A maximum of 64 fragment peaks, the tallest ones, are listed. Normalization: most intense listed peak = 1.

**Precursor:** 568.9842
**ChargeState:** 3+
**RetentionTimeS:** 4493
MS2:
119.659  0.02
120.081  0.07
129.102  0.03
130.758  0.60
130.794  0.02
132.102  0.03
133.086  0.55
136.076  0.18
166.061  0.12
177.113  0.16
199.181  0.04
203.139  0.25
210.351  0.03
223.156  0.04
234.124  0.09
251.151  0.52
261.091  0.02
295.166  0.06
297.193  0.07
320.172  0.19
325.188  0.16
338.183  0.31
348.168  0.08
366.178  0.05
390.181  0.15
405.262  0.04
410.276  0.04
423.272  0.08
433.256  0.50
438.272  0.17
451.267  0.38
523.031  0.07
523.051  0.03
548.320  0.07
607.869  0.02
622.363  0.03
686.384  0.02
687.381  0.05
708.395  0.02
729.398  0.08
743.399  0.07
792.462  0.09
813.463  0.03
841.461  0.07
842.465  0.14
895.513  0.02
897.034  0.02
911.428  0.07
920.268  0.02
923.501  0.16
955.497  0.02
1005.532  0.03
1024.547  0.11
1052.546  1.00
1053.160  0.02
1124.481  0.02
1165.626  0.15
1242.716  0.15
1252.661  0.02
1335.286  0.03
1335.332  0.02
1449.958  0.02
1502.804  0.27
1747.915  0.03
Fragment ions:
203.139  y2 +LA
251.151  b2 +IH
338.183  b3 +S
451.267  b4 +L
548.320  b5 +P
1242.716  b12
687.381  b13++ +M
1502.804  b14 +E
320.172  b3-H2O
433.256  b4-H2O
743.399  b14-NH3++
223.156  a2
423.272  a4
ID: IHSLPPEGKLGIMELA
Conf.: high, 90%
Alternatives: none close
Modified residues: none; Theoretical neutral mass: 1703.9280 Da; Error: +1.6 ppm; Explained intensity: 36%; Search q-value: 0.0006; From protein: Cytochrome c oxidase subunit 8A, mitochondrial (COX8A, P10176); Residues: 26-41; Organism: Homo sapiens; Observed mass: 1703.931 Da; Order not fixed by the main ion series: I1-H2, P6-I12, L15-A16

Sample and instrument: The sample originates from Homo sapiens. Enzyme field: none; sample not digested. Data were collected on Q Exactive HF.